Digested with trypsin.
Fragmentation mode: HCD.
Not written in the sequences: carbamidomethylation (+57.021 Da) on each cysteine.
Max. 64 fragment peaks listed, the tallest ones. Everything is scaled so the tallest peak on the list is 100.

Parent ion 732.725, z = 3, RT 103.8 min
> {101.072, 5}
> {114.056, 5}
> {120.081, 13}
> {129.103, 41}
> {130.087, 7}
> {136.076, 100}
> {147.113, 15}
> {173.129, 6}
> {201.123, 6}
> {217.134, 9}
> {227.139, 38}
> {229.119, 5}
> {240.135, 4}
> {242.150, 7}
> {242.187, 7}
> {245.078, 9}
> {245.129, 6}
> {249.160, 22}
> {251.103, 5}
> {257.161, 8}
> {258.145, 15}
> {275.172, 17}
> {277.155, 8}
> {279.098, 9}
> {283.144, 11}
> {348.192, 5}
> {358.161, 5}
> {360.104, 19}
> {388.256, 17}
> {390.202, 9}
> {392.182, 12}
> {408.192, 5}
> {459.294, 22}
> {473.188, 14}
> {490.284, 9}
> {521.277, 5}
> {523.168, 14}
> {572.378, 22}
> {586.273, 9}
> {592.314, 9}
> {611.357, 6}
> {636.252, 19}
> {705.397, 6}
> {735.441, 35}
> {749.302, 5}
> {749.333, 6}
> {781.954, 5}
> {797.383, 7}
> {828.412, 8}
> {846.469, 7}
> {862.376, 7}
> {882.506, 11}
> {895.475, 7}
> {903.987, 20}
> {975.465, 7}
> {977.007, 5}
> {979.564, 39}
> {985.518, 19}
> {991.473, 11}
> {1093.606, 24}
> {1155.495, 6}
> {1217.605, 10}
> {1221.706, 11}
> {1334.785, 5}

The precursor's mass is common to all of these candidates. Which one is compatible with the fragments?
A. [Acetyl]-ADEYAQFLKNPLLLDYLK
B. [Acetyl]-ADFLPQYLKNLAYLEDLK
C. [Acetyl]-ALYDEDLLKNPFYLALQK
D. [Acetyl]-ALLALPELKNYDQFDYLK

It is C, [Acetyl]-ALYDEDLLKNPFYLALQK. For the b and y ions, the match counts are 2 for A, 2 for B, 24 for C and 4 for D.

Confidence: firm
Ions assigned:
147.113: y1
275.172: y2
388.256: y3
459.294: y4
572.378: y5
735.441: y6
882.506: y7
979.564: y8
490.284: y8(2+)
1093.606: y9
1221.706: y10
611.357: y10(2+)
1334.785: y11
781.954: y13(2+)
846.469: y14(2+)
903.987: y15(2+)
985.518: y16(2+)
114.056: b1
227.139: b2
390.202: b3
749.302: b6
862.376: b7
975.465: b8
1217.605: b10
129.103: y1-H2O
130.087: y1-NH3
257.161: y2-H2O
258.145: y2-NH3
895.475: y15-NH3(2+)
977.007: y16-NH3(2+)
201.123: internal-DL-CO
217.134: internal-PF-CO
229.119: internal-DL
242.150: internal-LQ
242.187: internal-LK
245.078: internal-DE
245.129: internal-PF
249.160: internal-LY-CO
251.103: internal-YD-CO
277.155: internal-LY
279.098: internal-YD
348.192: internal-YLA
358.161: internal-EDL
360.104: internal-DED
392.182: internal-LYD
408.192: internal-PFY
473.188: internal-DEDL
521.277: internal-PFYL
523.168: internal-YDED
592.314: internal-PFYLA
705.397: internal-PFYLAL
101.072: imm Q
120.081: imm F
136.076: imm Y